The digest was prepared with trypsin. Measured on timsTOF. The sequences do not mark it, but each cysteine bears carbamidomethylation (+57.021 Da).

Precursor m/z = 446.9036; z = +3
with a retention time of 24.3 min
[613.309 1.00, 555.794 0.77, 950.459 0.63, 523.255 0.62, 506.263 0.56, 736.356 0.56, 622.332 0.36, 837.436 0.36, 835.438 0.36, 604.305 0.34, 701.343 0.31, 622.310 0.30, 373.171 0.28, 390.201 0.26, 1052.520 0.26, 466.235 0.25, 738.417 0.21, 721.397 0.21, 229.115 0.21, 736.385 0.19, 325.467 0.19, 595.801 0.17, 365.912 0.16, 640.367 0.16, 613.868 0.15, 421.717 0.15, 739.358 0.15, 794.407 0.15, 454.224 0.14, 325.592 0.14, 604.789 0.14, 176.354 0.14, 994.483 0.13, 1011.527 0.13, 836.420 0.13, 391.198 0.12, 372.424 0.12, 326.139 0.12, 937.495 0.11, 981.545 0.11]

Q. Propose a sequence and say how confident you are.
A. LDVGPRPDVNEK, very high, 99%

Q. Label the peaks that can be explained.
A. 229.115 is b2, 373.171 is y3-NH3, 390.201 is y3, 506.263 is y9^2, 555.794 is y10^2, 604.305 is y5, 604.789 is y11-NH3^2, 613.309 is y11^2, 701.343 is y6, 994.483 is y9-NH3, 1011.527 is y9

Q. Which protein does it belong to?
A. alkaline phosphatase (LOC528262, F1MPH8), residues 417 to 428.

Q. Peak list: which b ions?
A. b2.